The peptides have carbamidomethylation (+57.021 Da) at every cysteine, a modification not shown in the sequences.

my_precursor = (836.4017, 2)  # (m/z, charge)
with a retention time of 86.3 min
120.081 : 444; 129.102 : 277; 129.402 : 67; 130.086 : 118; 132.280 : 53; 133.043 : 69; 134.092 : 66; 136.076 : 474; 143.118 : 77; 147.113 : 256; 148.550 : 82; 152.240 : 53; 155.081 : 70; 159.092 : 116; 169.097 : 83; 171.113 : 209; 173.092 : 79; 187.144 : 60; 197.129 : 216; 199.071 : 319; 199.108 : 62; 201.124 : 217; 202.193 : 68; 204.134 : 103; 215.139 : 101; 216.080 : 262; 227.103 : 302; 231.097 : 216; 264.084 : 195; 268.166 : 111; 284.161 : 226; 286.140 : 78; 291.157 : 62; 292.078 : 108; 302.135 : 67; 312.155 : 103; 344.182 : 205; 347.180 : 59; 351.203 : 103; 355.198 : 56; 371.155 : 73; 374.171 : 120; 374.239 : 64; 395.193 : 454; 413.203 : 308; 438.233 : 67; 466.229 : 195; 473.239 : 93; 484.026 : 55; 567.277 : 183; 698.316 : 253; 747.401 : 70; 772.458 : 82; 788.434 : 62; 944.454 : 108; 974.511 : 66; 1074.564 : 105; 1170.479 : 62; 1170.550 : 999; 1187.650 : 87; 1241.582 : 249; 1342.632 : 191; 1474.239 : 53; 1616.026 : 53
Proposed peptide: ESLTAPEFVMTDFGK
Match probability: 99%
Mods: none; Chemical formula: C75H114N16O25S; Precursor error: +1.6 ppm; Matched intensity: 44%; Precursor neutral mass: 1670.789 Da; Order taken from the database: E1-L3, P6-E7, F8-V9
Ions assigned: {"imm F": 120.081, "y1-H2O": 129.102, "y1-NH3": 130.086, "y1": 147.113, "b2-H2O": 199.071, "y2": 204.134, "b3-H2O": 312.155, "y3": 351.203, "PEF internal": 374.171, "b4-H2O": 413.203, "y4": 466.229, "PEFV internal": 473.239, "y5": 567.277, "y6": 698.316, "y8": 944.454, "y10": 1170.550, "y11": 1241.582, "y12": 1342.632}

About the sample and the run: Proteins were subjected to digestion with trypsin. Instrument = Q Exactive.